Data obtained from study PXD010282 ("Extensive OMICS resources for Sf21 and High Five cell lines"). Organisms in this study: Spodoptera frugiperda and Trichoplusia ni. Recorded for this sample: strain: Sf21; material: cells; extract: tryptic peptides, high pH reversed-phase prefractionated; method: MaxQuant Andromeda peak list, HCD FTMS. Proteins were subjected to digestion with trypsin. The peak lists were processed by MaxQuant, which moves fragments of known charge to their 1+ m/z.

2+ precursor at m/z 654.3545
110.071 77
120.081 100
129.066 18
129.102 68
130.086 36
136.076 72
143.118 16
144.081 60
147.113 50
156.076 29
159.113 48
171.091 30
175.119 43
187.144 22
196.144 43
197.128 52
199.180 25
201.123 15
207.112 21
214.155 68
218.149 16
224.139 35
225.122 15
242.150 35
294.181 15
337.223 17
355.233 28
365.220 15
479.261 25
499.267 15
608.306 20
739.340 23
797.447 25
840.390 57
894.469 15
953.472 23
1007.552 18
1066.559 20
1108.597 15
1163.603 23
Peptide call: QLLITMENFAK (99%)
Calculated monoisotopic mass: 1306.6955 Da | Bond coverage: 9 of 10 | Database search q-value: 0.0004 | Neutral mass: 1306.694 Da
Fragment annotation: [(120.081, "immonium F"), (214.155, "a2"), (129.102, "y1-18"), (840.390, "y7"), (147.113, "y1"), (130.086, "y1-17"), (242.150, "b2"), (224.139, "b2-18"), (355.233, "b3"), (479.261, "y4"), (739.340, "y6"), (953.472, "y8"), (1066.559, "y9"), (608.306, "y5"), (337.223, "b3-18"), (218.149, "y2"), (225.122, "b2-17"), (365.220, "y3"), (201.123, "y2-17")]